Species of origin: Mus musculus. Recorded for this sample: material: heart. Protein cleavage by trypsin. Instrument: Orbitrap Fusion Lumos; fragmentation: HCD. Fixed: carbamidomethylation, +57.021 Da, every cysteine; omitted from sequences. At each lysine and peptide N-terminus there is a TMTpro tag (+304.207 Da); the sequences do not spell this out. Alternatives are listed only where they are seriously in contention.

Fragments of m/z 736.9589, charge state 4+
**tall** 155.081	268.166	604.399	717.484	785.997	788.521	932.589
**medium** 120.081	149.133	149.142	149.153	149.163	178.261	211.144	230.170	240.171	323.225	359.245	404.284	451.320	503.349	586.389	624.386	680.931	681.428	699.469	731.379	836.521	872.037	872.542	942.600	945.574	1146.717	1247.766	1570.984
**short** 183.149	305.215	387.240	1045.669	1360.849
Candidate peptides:
  VVTIAPGLFATPLLTTLPEKVR - very high
Modifications: only the fixed ones; Chemical formula: C126[13C]14H236N28[15N]4O35; Monoisotopic mass: 2943.8022 Da; Organism: Mus musculus; Neutral mass: 2943.806 Da
Ion assignments:
m/z 120.081: immonium F
m/z 155.081: internal PG
m/z 183.149: internal PL-CO
m/z 211.144: internal PL
m/z 268.166: internal PGL
m/z 305.215: cleaved tag
m/z 404.284: b1
m/z 503.349: b2
m/z 586.389: b3-H2O
m/z 604.399: b3
m/z 624.386: y8(2+)
m/z 680.931: y9(2+)
m/z 681.428: y9(2+) iso1
m/z 699.469: b4-H2O
m/z 717.484: b4
m/z 785.997: y11(2+)
m/z 788.521: b5
m/z 836.521: y12(2+)
m/z 872.037: y13(2+)
m/z 872.542: y13(2+) iso1
m/z 932.589: y5
m/z 942.600: b7
m/z 945.574: y14(2+)
m/z 1045.669: y6
m/z 1146.717: y7
m/z 1247.766: y8
m/z 1360.849: y9
m/z 1570.984: y11